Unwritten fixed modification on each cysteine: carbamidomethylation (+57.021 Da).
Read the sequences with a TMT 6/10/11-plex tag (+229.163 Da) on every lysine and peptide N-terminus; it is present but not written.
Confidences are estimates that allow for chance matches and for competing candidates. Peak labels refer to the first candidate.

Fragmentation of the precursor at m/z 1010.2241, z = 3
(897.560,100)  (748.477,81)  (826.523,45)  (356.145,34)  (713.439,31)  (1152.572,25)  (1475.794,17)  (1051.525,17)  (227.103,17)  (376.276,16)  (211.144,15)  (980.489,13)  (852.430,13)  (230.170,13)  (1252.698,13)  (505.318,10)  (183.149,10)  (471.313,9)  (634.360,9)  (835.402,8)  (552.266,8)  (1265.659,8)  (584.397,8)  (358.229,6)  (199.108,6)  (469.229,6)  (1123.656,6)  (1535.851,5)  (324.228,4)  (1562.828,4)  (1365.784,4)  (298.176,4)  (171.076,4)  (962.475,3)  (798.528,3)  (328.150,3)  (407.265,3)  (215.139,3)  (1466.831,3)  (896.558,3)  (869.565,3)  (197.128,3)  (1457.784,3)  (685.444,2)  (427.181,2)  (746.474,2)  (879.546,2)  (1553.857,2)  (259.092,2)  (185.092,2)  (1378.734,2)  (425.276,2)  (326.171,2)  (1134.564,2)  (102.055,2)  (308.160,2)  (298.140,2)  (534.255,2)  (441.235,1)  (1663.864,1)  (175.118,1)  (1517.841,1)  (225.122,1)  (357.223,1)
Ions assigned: {"y(1)": 376.276, "y(2)": 505.318, "y(3)": 634.360, "y(4)": 852.430, "y(5)": 980.489, "y(6)": 1051.525, "y(7)": 1152.572, "y(8)": 1265.659, "y(9)": 1378.734, "y(10)": 1475.794, "y(11)": 1562.828, "y(12)": 1663.864, "b(1)": 358.229, "b(2)": 471.313, "b(3)": 584.397, "b(4)": 713.439, "b(5)": 826.523, "b(6)": 897.560, "b(8)": 1123.656, "b(9)": 1252.698, "b(10)": 1365.784, "b(11)": 1466.831, "b(12)": 1553.857, "y(4)-NH3": 835.402, "y(5)-H2O": 962.475, "y(7)-H2O": 1134.564, "y(10)-H2O": 1457.784, "b(6)-H2O": 879.546, "b(12)-H2O": 1535.851, "a(4)": 685.444, "a(5)": 798.528, "a(6)": 869.565, "int(PL-CO)": 183.149, "int(SP)": 185.092, "int(LT-H2O)": 197.128, "int(PE-CO)": 199.108, "int(PL)": 211.144, "int(LT)": 215.139, "int(PE)": 227.103, "int(EE)": 259.092, "int(APE)": 298.140, "int(SPL)": 298.176, "int(PLL)": 324.228, "int(PEE)": 356.145, "int(PLLT)": 425.276, "int(APEE)": 427.181, "int(PEEL)": 469.229, "Imm-E": 102.055, "cleaved tag": 230.170}
Rank 1: QILELAPEELTSPLLTAQW(diox)EEK
How sure: 0.90
Molecular formula: C131[13C]8H224N28[15N]2O44 | Monoisotopic mass: 3027.6422 Da | Explained intensity: 82% | From protein: DNA topoisomerase 3 (topB, Q99S17) | Residues: 533-554 | Precursor neutral mass: 3027.650 Da | Residues the ladder does not order: P7-E8

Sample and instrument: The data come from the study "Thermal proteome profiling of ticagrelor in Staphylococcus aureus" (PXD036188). Species sampled: Staphylococcus aureus. Sample details: tmt mix: ticagrelor doses and temperatures (2D thermal proteome profiling). For digestion, trypsin was used. Which instrument? Q Exactive.